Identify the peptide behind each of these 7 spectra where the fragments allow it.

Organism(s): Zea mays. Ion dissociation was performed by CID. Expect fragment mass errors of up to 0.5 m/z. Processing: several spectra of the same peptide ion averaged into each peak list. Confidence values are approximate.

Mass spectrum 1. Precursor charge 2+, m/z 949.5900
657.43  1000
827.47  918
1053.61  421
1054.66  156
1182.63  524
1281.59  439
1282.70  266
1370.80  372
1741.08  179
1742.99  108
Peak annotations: 657.43 b4 | 827.47 b6 | 1182.63 b9 | 1281.59 b10 | 1053.61 b8 | 1370.80 y10 | 1282.70 b10 iso1
Candidates, best first:
  (tmt)-NAIELGLLEVLQK(tmt): 0.99

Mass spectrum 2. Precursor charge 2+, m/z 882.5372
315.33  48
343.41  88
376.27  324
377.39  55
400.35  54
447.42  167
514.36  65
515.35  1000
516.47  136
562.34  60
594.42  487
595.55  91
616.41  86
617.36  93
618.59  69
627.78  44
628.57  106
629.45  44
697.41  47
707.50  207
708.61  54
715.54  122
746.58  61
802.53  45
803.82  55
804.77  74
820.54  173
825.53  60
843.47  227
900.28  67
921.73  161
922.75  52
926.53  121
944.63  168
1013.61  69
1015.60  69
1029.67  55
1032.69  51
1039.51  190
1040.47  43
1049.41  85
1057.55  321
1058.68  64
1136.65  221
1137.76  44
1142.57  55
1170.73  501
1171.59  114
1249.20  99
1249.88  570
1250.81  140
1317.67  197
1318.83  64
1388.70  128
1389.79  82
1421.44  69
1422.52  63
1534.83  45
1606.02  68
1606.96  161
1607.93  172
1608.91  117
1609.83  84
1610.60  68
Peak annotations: 515.35 b3 | 1249.88 y9 | 1170.73 b9 | 594.42 y3 | 376.27 y1 | 1057.55 b8 | 843.47 b6 | 1136.65 y8 | 707.50 y4 | 1317.67 b10 | 1039.51 b8-H2O | 820.54 y5 | 944.63 b7 | 447.42 y2 | 921.73 y6 | 1250.81 y9 iso1 | 516.47 b3 iso1 | 1388.70 b11 | 715.54 b5 | 926.53 b7-H2O | 1171.59 b9 iso1 | 628.57 b4 | 595.55 y3 iso1 | 343.41 b1 | 616.41 y9-H2O(2+) | 1049.41 y7 | 1389.79 b11 iso1 | 1058.68 b8 iso1 | 1318.83 b10 iso1 | 825.53 b6-H2O | 1029.67 a8 | 377.39 y1 iso1 | 400.35 b2 | 708.61 y4 iso1 | 922.75 y6 iso1 | 1032.69 y7-NH3 | 315.33 a1 | 697.41 b5-H2O | 802.53 y5-H2O | 629.45 b4 iso1 | 1137.76 y8 iso1
Candidates, best first:
  (tmt)-LGDLSQTLIFAK(tmt): 0.99

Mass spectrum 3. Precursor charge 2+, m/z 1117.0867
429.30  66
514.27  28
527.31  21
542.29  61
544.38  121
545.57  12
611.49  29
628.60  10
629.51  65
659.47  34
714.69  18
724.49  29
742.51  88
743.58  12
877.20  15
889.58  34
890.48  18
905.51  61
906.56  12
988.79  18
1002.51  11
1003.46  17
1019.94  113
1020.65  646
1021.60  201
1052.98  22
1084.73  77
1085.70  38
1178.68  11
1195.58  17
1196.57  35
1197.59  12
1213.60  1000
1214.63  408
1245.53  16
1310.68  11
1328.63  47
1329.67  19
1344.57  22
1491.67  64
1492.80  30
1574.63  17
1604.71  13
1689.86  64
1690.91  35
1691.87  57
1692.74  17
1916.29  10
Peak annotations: 1213.60 y10 | 1020.65 b7 | 1214.63 y10 iso1 | 1021.60 b7 iso1 | 544.38 y4 | 742.51 b5 | 429.30 b2 | 629.51 b4 | 1689.86 b13 | 1491.67 y12 | 905.51 b6 | 542.29 b3 | 1691.87 y14 | 1328.63 y11 | 1196.57 y10-NH3 | 1690.91 b13 iso1 | 659.47 y5 | 889.58 y7 | 1492.80 y12 iso1 | 611.49 b4-H2O | 724.49 b5-H2O | 514.27 a3 | 1344.57 b10 | 527.31 y4-NH3 | 1329.67 y11 iso1 | 890.48 y7 iso1 | 1692.74 y14 iso1 | 906.56 b6 iso1 | 743.58 b5 iso1 | 545.57 y4 iso1 | 1197.59 y10-NH3 iso1 | 1310.68 y11-H2O
Candidates, best first:
  (tmt)-AQISIYDPQVTEDQIQR: 0.99

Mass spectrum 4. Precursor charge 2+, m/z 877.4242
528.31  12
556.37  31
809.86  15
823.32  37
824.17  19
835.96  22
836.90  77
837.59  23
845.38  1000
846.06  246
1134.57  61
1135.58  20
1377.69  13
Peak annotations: 1134.57 y10 | 837.59 y7 | 1135.58 y10 iso1 | 1377.69 y12
Candidates, best first:
  (tmt)-M(ox)NEPTVC(cam)VSTTNR: 0.90

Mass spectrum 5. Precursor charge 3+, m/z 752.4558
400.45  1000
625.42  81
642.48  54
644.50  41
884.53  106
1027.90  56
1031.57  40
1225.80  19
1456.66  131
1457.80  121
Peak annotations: 400.45 y5(2+) | 1456.66 b11 | 1457.80 b11 iso1 | 1027.90 y7 | 1225.80 y9
Candidates, best first:
  (tmt)-ALELLNFTPIN(deam)GK(tmt)PIR: 0.40
  (tmt)-ALELLN(deam)FTPINGK(tmt)PIR: 0.20

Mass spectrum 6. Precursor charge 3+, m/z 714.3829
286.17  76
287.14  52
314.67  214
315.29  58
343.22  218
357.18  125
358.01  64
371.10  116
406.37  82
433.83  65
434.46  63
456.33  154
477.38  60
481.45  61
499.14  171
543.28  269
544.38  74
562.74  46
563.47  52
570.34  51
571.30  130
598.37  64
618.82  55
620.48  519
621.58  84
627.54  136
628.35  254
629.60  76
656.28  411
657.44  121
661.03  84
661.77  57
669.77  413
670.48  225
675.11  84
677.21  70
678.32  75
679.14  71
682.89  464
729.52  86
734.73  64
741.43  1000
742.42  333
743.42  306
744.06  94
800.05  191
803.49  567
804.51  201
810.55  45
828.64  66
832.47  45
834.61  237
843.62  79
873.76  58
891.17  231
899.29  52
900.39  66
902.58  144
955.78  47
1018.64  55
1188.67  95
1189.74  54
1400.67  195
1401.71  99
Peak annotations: 741.43 b5 | 803.49 y7 | 620.48 b10(2+) | 669.77 b11(2+) | 656.28 y6 | 742.42 b5 iso1 | 543.28 y5 | 628.35 b4 | 834.61 b14-H2O(2+) | 891.17 b15-H2O(2+) | 343.22 y3 | 314.67 b4(2+) | 804.51 y7 iso1 | 1400.67 y13 | 800.05 b13(2+) | 456.33 y4 | 902.58 y8 | 571.30 b3 | 657.44 y6 iso1 | 371.10 b5(2+) | 1401.71 y13 iso1 | 1188.67 y11 | 661.03 b11-H2O(2+) | 406.37 a2 | 843.62 b14(2+) | 286.17 b3(2+) | 544.38 y5 iso1 | 477.38 b7(2+) | 1189.74 y11 iso1 | 562.74 b9(2+) | 810.55 a6
Candidates, best first:
  (tmt)-GFHGIPDGNDVFLSLPAR: 0.99

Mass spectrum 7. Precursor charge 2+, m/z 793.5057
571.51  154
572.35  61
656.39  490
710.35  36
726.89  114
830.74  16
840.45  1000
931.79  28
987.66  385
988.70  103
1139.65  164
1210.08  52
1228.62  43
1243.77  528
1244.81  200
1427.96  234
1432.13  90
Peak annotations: 840.45 b8 | 1243.77 y12 | 656.39 b6 | 987.66 y8 | 1244.81 y12 iso1 | 1139.65 b11 | 571.51 a5 | 988.70 y8 iso1 | 710.35 b7-NH3
Candidates, best first:
  (tmt)-LAGGAGAILVSAK(tmt): 0.90